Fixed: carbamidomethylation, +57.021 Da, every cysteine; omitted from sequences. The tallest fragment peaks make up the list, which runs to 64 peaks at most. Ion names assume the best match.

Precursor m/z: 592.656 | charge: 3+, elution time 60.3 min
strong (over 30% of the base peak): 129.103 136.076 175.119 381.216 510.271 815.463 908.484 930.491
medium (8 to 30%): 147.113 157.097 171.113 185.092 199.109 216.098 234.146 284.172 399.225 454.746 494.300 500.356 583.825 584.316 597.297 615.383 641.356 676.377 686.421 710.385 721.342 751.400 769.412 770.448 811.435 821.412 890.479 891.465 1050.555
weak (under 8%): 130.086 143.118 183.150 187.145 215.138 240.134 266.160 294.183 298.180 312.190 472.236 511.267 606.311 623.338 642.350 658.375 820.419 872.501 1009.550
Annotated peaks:
y1 +K 147.11
y2 +H 284.17
y4 +PE 510.27
y5 +S 597.30
y6 +L 710.39
y7 +T 811.44
y8 +P 908.48
y8++ 454.75
b2 +SP 185.09
b3 +L 298.18
b4 +T 399.23
b6 +LE 641.36
b7 +Q 769.41
y1-H2O 129.10
y1-NH3 130.09
y2-H2O 266.16
y8-H2O 890.48
y8-NH3 891.47
b4-H2O 381.22
b5-H2O 494.30
b6-H2O 623.34
b7-H2O 751.40
a2 157.10
internal PT-CO 171.11
internal LT-CO 187.15
internal PT 199.11
internal LT 215.14
internal PLT-H2O 294.18
internal PLT 312.19
Proposed peptide: SPLTLEQVPTLSPEHK
Assignment confidence: 99%
Calculated mass: 1774.9465 Da; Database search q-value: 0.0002; Observed mass: 1774.946 Da

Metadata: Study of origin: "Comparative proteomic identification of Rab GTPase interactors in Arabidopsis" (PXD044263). organism=Arabidopsis thaliana. Experimental condition: strain: Col-0; material: roots; treatment: naphthyl acetic acid; dose: 5 µM; time: 3 days after treatment (17 days growth); medium: 0.3x Murashige and Skoog, 1% sucrose, liquid; extract: anti-GFP co-immunoprecipitation of crosslinked microsomes. The peptides come from proteins digested with trypsin. Source instrument: Q Exactive.